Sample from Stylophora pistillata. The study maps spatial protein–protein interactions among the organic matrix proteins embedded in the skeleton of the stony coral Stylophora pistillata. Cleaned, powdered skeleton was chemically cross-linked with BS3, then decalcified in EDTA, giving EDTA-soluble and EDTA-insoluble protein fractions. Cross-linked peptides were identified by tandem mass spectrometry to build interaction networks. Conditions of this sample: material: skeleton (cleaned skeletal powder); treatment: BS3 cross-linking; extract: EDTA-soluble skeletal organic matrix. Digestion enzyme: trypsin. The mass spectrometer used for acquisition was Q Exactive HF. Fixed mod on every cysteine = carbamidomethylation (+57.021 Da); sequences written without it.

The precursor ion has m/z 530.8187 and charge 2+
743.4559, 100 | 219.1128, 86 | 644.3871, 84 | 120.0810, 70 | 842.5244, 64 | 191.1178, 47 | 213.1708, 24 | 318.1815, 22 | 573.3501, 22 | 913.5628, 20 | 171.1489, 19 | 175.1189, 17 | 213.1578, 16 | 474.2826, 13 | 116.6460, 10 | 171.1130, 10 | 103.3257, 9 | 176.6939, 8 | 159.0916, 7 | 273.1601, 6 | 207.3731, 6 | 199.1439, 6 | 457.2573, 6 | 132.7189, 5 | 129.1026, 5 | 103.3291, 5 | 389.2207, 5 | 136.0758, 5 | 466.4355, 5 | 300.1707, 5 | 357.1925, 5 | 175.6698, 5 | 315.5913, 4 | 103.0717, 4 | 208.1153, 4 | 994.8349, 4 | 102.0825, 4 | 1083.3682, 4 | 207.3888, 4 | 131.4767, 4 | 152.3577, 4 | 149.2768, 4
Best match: FAVVAVWLR [confident]
Mods: none; Formula: C53H81N13O10; Calculated mass: 1059.6229 Da; Explained intensity: 80%; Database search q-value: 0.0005; Protein match: Alpha carbonic anhydrase 16 (CA16, A0A1B0Y5I0); Protein's organism: Stylophora pistillata
Annotation:
* 743.4559 = y(6)
* 219.1128 = b(2)
* 644.3871 = y(5)
* 120.0810 = Imm-F
* 842.5244 = y(7)
* 191.1178 = a(2)
* 318.1815 = b(3)
* 573.3501 = y(4)
* 913.5628 = y(8)
* 171.1489 = internal VV-CO
* 175.1189 = y(1)
* 474.2826 = y(3)
* 171.1130 = internal AV
* 159.0916 = Imm-W
* 199.1439 = internal VV
* 457.2573 = y(3)-NH3
* 300.1707 = b(3)-H2O
* 357.1925 = internal AVW